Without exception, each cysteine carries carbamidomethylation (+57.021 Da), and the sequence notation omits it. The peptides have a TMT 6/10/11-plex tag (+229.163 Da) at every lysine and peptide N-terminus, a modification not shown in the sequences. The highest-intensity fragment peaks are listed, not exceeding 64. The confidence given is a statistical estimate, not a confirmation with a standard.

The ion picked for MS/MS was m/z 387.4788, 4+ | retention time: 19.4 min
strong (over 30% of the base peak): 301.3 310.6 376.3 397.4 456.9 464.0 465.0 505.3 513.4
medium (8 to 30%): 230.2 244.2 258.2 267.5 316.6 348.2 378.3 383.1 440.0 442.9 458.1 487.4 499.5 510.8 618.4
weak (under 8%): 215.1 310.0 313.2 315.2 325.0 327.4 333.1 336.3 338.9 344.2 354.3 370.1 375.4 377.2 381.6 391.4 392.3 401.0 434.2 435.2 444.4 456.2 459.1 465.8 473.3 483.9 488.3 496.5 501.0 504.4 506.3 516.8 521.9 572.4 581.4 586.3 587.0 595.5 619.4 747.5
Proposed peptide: REREEIEK (98%)
Elemental formula: C60[13C]8H117N17[15N]2O21 | Calculated monoisotopic mass: 1545.8881 Da | Bonds covered: 5 of 7 | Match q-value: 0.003 | Protein: 28 kDa heat- and acid-stable phosphoprotein (PDAP1, Q13442) | Protein positions: 110-117 | Taxon: Homo sapiens | Order not fixed by the main ion series: R1-E2, R3-E4
Annotation:
310.6: b5^3
376.3: y1
505.3: y2
258.2: b2^2
267.5: b4^3
487.4: a2 or y2-H2O
618.4: y3
383.1: precursor-H2O^4
377.2: y1+i
506.3: y2+i
747.5: y4
619.4: y3+i

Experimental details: Origin (species): Homo sapiens. Sample conditions: fraction: 5. The protease here was trypsin. Instrument: Orbitrap Fusion Lumos (fragmentation by CID). Fragments were measured at unit resolution, so match them within 0.5 m/z.